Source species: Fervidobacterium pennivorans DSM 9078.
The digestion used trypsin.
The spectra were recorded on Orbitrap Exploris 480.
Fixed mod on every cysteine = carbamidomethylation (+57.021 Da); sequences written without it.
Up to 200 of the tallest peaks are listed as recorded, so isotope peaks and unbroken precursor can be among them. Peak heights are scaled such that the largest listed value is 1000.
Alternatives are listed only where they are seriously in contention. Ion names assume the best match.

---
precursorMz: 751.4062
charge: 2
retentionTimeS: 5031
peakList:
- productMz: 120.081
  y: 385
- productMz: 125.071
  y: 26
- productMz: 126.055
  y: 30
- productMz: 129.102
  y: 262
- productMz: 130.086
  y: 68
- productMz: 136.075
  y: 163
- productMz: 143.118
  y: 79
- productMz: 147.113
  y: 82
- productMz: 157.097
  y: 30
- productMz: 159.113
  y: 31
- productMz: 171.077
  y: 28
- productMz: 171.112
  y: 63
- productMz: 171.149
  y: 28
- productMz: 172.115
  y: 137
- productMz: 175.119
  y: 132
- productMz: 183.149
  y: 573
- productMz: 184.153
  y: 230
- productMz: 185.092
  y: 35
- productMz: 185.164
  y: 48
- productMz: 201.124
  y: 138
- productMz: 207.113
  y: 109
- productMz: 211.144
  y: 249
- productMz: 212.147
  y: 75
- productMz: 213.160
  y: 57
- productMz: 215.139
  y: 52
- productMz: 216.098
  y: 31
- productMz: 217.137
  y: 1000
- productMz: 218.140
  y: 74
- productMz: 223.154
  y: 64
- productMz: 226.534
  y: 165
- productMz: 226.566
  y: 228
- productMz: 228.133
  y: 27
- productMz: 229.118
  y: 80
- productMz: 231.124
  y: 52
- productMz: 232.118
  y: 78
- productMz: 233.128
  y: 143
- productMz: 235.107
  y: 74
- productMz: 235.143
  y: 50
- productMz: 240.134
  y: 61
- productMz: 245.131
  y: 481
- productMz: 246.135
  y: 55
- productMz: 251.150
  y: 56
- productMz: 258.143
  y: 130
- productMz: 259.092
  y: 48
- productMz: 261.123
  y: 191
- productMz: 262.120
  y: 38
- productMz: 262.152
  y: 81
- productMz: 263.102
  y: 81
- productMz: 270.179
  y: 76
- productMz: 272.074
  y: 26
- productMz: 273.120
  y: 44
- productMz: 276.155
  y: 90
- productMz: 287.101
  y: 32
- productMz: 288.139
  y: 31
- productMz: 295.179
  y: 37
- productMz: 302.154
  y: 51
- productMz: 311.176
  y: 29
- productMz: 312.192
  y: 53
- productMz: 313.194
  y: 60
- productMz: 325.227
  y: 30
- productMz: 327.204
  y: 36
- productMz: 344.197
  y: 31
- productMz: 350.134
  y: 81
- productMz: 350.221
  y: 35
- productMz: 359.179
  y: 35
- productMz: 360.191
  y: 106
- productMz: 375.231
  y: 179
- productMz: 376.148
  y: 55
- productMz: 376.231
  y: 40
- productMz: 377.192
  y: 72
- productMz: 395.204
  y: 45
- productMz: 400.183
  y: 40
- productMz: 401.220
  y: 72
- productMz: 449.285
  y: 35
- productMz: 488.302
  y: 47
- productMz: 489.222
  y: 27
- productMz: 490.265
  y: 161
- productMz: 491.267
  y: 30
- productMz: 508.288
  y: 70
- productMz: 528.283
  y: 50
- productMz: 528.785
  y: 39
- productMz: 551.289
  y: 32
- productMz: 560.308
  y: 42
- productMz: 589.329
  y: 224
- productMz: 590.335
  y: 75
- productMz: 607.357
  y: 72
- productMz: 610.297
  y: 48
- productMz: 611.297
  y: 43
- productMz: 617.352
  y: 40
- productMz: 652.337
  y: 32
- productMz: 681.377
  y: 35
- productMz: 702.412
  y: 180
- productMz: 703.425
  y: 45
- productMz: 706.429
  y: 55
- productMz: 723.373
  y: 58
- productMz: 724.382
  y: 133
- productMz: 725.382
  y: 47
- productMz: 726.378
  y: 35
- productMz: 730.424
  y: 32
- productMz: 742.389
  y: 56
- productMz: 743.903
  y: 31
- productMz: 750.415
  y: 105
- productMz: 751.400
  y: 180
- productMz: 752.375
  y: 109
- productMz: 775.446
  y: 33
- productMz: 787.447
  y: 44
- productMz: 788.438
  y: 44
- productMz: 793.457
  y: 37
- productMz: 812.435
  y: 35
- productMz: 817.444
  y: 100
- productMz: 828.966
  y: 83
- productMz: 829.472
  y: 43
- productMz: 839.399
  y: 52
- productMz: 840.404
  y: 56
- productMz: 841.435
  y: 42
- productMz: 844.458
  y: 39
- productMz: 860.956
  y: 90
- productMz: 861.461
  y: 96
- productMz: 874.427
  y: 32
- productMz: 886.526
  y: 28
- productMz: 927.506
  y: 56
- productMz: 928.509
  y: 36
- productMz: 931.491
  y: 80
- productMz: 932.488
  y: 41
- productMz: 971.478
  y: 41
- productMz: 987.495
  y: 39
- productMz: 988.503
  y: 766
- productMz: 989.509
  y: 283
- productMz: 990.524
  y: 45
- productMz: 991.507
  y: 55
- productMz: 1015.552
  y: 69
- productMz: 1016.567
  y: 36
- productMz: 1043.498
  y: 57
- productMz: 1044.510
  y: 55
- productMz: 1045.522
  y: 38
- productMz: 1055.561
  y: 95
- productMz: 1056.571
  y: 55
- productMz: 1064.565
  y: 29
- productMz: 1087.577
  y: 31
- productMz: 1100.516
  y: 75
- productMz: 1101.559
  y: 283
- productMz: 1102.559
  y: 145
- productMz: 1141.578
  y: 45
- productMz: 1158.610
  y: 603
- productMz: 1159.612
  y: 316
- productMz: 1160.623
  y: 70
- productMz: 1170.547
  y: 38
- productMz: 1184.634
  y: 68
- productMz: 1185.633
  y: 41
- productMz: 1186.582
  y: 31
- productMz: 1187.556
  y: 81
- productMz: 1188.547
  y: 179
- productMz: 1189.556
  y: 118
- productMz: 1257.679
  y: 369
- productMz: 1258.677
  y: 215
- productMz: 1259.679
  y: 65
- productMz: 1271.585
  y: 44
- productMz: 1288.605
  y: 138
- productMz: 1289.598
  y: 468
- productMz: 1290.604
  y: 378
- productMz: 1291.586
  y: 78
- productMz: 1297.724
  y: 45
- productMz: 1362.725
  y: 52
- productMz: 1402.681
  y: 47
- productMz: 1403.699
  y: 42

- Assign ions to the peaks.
  175.119: y1 +R; 262.152: y2 +S; 375.231: y3 +I; 490.265: y4 +D; 589.329: y5 +V; 702.412: y6 +I; 817.444: y7 +D; 931.491: y8 +N; 988.503: y9 +G; 551.289: y10^2 +L; 1158.610: y11 +G; 1257.679: y12 +V; 245.131: b2 +MI; 344.197: b3 +V; 401.220: b4 +G; 971.478: y9-17; 1141.578: y11-17; 217.137: a2; 742.389: precursor-18^2; 751.400: precursor^2; 228.133: internal-GLG; 270.179: internal-IVG; 287.101: internal-GND; 327.204: internal-VGLG; 400.183: internal-LGND; 218.140: a2+i; 246.135: b2+i; 376.231: y3+i; 491.267: y4+i; 590.335: y5+i; 932.488: y8+i; 989.509: y9+i; 1159.612: y11+i; 1160.623: y11+2i; 1258.677: y12+i; 1259.679: y12+2i

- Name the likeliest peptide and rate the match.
  1. MIVGLGNDIVDISR, probability 99%

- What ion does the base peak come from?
  The ion a2 gives the peak at m/z 217.137; it corresponds to the first 2 residues (MI), charge 1+, minus CO.

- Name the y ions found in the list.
  y1, y2, y3, y4, y5, y6, y7, y8, y9, y10, y11 and y12.

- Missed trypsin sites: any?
  None present.